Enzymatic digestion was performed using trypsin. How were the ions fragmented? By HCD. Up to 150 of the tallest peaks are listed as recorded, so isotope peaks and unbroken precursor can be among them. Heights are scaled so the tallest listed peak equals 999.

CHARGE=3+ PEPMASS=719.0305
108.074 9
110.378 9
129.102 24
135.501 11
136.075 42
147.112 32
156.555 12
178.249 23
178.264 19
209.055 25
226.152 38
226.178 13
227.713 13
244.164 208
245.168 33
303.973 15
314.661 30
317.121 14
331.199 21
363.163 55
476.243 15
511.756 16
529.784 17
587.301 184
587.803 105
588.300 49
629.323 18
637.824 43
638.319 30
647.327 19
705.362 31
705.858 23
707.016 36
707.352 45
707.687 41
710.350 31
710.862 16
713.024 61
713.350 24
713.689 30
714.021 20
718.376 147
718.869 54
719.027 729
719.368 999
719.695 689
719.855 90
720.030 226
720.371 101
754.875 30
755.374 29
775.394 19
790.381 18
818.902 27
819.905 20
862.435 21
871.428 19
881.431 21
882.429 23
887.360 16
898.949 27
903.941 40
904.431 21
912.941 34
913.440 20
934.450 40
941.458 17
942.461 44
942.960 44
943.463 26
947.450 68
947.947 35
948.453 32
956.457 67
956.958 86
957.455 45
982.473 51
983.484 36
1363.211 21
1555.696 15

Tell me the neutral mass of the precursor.
The m/z less the proton mass (1.00728), all multiplied by 3, is 2154.070 Da.

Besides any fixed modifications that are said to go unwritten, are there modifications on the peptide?
Nope.

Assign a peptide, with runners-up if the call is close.
GRREEIFGLDTYAAGSTSPK
Match confidence: 99%

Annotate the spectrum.
129.102 [y1-H2O]; 136.075 [imm(Y)]; 147.112 [y1]; 226.152 [y2-H2O]; 244.164 [y2]; 245.168 [y2 13C]; 314.661 [b5²⁺]; 331.199 [y3]; 363.163 [internal YAAG]; 529.784 [b9²⁺]; 587.301 [b10²⁺]; 587.803 [b10²⁺ 13C]; 588.300 [b10²⁺ 13C2]; 629.323 [y7-H2O]; 637.824 [b11²⁺]; 647.327 [y7]; 710.350 [b12-H2O²⁺]; 713.024 [p-H2O³⁺]; 719.027 [p³⁺]; 719.368 [p³⁺ 13C]; 719.695 [p³⁺ 13C2]; 720.030 [p³⁺ 13C3]; 754.875 [b13²⁺]; 755.374 [b13²⁺ 13C]; 818.902 [b15²⁺]; 881.431 [y9]; 882.429 [y9 13C]; 903.941 [b17-H2O²⁺]; 904.431 [b17-NH3²⁺]; 912.941 [b17²⁺]; 913.440 [b17²⁺ 13C]; 947.450 [b18-H2O²⁺]; 947.947 [b18-H2O²⁺ 13C]; 948.453 [b18-H2O²⁺ 13C2]; 956.457 [b18²⁺]; 956.958 [b18²⁺ 13C]; 957.455 [b18²⁺ 13C2]; 982.473 [y10]; 983.484 [y10 13C]

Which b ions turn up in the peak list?
b5, b9, b10, b11, b13, b15, b17 and b18.

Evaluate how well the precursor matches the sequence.
Theory gives m/z 719.0308; the error is then -0.4 ppm.

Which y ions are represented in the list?
y1, y2, y3, y7, y9 and y10.

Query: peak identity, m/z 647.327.
Identity of m/z 647.327: y7 - the last 7 residues (AGSTSPK), charge 1+.